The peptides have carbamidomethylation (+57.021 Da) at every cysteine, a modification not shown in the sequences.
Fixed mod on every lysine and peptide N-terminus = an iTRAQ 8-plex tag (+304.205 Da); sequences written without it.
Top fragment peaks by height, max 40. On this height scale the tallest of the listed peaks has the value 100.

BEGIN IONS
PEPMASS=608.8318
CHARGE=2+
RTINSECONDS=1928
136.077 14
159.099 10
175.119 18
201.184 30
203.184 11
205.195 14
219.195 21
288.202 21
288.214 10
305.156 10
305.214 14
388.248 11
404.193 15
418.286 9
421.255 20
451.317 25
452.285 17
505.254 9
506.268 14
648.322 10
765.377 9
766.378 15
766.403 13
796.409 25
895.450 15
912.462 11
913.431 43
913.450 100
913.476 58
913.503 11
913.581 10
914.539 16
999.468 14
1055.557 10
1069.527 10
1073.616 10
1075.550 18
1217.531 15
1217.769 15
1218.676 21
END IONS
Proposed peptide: FTQDVFR
Certainty: 0.80
Interpreted peaks:
175.119 → y1
305.156 → y2-NH3
305.214 → cleaved tag
421.255 → y3
452.285 → b1
765.377 → y6
796.409 → b4

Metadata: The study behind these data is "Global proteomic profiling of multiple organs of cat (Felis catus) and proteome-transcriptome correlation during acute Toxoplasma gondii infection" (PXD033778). Origin (species): Felis catus. Conditions of this sample: time: 7 days post-infection. The digestion used trypsin. MS used: TripleTOF 5600.